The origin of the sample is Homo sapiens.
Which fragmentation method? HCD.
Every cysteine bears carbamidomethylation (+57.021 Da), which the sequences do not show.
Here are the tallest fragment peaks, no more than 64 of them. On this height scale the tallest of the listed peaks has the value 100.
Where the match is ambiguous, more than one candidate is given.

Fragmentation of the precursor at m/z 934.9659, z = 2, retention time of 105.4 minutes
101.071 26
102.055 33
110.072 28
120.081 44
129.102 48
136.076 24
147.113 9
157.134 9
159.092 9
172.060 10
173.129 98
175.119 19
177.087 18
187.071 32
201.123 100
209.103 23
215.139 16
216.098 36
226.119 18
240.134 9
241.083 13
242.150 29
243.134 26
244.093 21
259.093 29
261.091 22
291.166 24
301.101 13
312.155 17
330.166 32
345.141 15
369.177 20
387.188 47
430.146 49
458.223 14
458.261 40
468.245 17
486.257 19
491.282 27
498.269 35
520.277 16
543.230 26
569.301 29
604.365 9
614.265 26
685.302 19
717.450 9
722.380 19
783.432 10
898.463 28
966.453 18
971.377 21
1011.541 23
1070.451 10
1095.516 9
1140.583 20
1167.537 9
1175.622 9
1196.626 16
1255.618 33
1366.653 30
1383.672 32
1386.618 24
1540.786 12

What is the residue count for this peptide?
Residues: 18.

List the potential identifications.
SLEGVQDELDTLAHALSA (firm)

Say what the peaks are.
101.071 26 immonium Q
102.055 33 immonium E
110.072 28 immonium H
120.081 44 unassigned
129.102 48 unassigned
136.076 24 unassigned
147.113 9 unassigned
157.134 9 unassigned
159.092 9 unassigned
172.060 10 unassigned
173.129 98 a2
175.119 19 unassigned
177.087 18 y2
187.071 32 int(EG)
201.123 100 b2
209.103 23 int(AH)
215.139 16 int(TL)
216.098 36 int(QD-28)
226.119 18 unassigned
240.134 9 unassigned
241.083 13 unassigned
242.150 29 unassigned
243.134 26 int(LE)
244.093 21 int(QD)
259.093 29 unassigned
261.091 22 unassigned
291.166 24 unassigned
301.101 13 unassigned
312.155 17 b3-18
330.166 32 b3
345.141 15 unassigned
369.177 20 b4-18
387.188 47 b4
430.146 49 unassigned
458.223 14 unassigned
458.261 40 a5
468.245 17 b5-18
486.257 19 b5
491.282 27 unassigned
498.269 35 y5
520.277 16 unassigned
543.230 26 unassigned
569.301 29 y6
604.365 9 unassigned
614.265 26 unassigned
685.302 19 unassigned
717.450 9 unassigned
722.380 19 unassigned
783.432 10 y8
898.463 28 y9
966.453 18 unassigned
971.377 21 unassigned
1011.541 23 y10
1070.451 10 unassigned
1095.516 9 unassigned
1140.583 20 y11
1167.537 9 unassigned
1175.622 9 unassigned
1196.626 16 unassigned
1255.618 33 y12
1366.653 30 y13-17
1383.672 32 y13
1386.618 24 unassigned
1540.786 12 unassigned

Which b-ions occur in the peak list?
b2, b3, b4 and b5.

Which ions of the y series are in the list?
y2, y5, y6, y8, y9, y10, y11, y12 and y13.

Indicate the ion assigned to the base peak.
That's b2 at m/z 201.123, in other words the first 2 residues (SL), charge 1+.

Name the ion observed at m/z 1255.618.
The identity of the m/z 1255.618 peak is y12: the last 12 residues (DELDTLAHALSA), charge 1+.